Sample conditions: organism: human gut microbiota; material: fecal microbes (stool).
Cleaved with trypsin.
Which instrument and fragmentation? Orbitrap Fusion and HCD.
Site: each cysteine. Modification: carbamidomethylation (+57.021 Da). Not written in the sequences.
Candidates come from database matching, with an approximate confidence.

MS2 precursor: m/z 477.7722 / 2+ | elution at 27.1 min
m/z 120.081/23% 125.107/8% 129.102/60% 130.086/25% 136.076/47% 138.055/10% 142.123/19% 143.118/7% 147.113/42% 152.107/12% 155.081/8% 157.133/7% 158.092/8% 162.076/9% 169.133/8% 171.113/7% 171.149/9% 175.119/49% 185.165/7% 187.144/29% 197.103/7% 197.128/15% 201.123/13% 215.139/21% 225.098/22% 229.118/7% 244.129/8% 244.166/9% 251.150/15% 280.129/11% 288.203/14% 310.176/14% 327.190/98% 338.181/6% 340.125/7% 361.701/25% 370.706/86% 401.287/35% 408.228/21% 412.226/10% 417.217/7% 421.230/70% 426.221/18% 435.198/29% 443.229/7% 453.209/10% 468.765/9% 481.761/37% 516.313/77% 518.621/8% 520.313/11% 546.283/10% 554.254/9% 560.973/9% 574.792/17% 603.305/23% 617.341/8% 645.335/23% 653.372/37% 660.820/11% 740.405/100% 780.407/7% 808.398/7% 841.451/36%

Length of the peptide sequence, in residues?
Peptide length = 8 residues.

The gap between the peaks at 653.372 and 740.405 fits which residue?
Gap: 87.033 | Match: serine (S) | Residue mass: 87.032

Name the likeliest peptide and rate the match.
LTSHDIIR (prob. 99%)

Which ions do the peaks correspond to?
175.12 = y1 | 288.20 = y2 | 401.29 = y3 | 516.31 = y4 | 653.37 = y5 | 327.19 = y5^2+ | 740.41 = y6 | 370.71 = y6^2+ | 841.45 = y7 | 421.23 = y7^2+ | 215.14 = b2 | 554.25 = b5 | 158.09 = y1-17 | 361.70 = y6-18^2+ | 412.23 = y7-18^2+ | 197.13 = b2-18 | 187.14 = a2 | 468.77 = prec-18^2+ | 197.10 = internal-SH-28 | 201.12 = internal-DI-28 | 225.10 = internal-SH | 229.12 = internal-DI | 340.13 = internal-SHD | 453.21 = internal-SHDI